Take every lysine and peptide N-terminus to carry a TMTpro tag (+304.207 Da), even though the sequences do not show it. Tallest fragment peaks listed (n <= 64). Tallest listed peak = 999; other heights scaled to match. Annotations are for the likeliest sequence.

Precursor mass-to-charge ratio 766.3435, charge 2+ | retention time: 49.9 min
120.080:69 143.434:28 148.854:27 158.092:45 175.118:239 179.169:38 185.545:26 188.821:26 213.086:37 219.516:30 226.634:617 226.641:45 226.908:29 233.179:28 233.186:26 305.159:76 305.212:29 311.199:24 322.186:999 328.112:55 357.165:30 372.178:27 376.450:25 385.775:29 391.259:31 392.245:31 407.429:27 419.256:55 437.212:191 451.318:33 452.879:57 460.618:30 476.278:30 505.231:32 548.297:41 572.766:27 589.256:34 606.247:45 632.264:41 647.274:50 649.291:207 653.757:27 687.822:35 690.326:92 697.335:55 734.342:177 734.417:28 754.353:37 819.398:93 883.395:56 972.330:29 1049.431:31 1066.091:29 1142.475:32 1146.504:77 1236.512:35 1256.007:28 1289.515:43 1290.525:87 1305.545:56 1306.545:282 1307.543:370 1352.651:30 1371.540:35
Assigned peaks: 120.080: Imm-F; 158.092: y1-NH3; 175.118: y1; 305.159: y2-NH3; 305.212: cleaved tag; 322.186: y2; 328.112: int. PDD; 391.259: a1; 419.256: b1; 437.212: y3; 476.278: b2; 632.264: y5-NH3; 649.291: y5; 734.342: precursor-CH4SO 2+; 754.353: b4; 819.398: b5-CH4SO; 883.395: b5; 1049.431: y9-CH4SO; 1146.504: b8-CH4SO
Candidate: NGM(ox)MEPDDFR
Confidence: 60%
Next best: NGMM(ox)EPDDFR 40%
Protein match: Alpha-actinin-3 (Actn3, O88990) | Taxon: Mus musculus

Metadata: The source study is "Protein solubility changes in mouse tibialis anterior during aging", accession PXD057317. The sample was prepared from Mus musculus. Sample conditions: material: tibialis anterior muscle; fraction: 42. The digesting enzyme was trypsin. Instrument: Orbitrap Exploris 480, HCD.